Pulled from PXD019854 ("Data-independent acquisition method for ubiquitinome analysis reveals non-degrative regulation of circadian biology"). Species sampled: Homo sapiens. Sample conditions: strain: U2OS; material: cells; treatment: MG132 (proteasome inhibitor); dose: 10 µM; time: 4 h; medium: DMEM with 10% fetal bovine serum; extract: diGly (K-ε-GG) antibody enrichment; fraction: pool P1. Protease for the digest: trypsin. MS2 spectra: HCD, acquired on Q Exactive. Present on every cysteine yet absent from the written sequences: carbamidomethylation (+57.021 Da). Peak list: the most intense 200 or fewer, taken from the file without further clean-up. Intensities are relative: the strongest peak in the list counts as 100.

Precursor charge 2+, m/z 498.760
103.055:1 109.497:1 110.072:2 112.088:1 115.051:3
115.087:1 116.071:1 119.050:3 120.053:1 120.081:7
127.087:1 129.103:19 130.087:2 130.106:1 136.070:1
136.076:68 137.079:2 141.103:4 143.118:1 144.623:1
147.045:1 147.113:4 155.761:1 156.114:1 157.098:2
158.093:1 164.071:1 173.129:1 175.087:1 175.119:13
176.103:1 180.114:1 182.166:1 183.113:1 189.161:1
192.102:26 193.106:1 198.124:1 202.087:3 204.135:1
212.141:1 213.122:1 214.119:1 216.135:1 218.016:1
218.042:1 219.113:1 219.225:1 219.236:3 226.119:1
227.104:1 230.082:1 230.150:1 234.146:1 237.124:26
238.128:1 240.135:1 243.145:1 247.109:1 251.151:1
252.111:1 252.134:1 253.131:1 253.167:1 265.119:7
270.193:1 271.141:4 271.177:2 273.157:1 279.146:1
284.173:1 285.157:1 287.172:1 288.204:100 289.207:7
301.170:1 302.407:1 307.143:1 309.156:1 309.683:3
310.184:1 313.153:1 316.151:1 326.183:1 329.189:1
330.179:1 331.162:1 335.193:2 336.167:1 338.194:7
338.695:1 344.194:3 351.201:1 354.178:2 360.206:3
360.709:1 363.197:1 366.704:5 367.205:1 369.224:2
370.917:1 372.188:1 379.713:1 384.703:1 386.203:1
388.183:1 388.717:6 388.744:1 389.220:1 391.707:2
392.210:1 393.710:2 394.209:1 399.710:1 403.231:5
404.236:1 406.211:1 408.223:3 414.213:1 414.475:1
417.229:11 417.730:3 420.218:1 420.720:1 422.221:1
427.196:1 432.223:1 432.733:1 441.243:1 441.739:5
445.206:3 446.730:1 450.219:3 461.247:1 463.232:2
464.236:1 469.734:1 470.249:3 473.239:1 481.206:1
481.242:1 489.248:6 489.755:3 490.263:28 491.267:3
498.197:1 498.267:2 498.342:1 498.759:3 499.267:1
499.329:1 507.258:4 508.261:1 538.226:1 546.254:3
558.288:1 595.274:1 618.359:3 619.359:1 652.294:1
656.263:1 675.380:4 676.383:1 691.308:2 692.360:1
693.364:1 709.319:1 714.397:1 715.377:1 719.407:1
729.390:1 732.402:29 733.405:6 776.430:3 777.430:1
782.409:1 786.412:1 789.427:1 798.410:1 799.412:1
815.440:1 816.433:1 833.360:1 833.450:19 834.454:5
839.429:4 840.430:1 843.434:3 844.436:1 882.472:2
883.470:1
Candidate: YTK[GG]SDLR
Match probability: 99%
PTMs: a diglycine remnant of ubiquitin on K3 | Formula: C42H69N13O15 | Theoretical neutral mass: 995.5036 Da | Share of listed intensity explained: 63% | From protein: Protein canopy homolog 3 (CNPY3, Q9BT09) | Organism: Homo sapiens | Neutral mass: 995.505 Da | Stretches of unproven order: none
Fragment annotation: 288.20 is y2, 136.08 is imm(Y), 732.40 is y5, 490.26 is y4, 237.12 is a2, 833.45 is y6, 175.12 is y1, 417.23 is y6^2, 265.12 is b2, 289.21 is y2 M+1, 489.25 is b3-H2O, 733.41 is y5 M+1, 366.70 is y5^2, 834.45 is y6 M+1, 403.23 is y3, 507.26 is b3, 408.22 is y6-H2O^2, 445.21 is int. K[GG]SD, 491.27 is y4 M+1, 417.73 is y6^2 M+1, 344.19 is int. TK[GG], 546.25 is int. TK[GG]SD, 498.76 is precursor^2, 137.08 is imm(Y) M+1, 271.18 is y2-NH3, 691.31 is b5-H2O, 715.38 is y5-NH3, 427.20 is int. K[GG]SD-H2O, 158.09 is y1-NH3, 238.13 is a2 M+1, 815.44 is y6-H2O, 247.11 is b2-H2O, 112.09 is imm(R-NH3), 270.19 is y2-H2O, 386.20 is y3-NH3, 709.32 is b5, 473.24 is y4-NH3, 367.21 is y5^2 M+1, 326.18 is int. TK[GG]-H2O, 404.24 is y3 M+1, 330.18 is int. K[GG]S, 558.29 is int. K[GG]SDL, 508.26 is b3 M+1, 714.40 is y5-H2O, 316.15 is int. SDL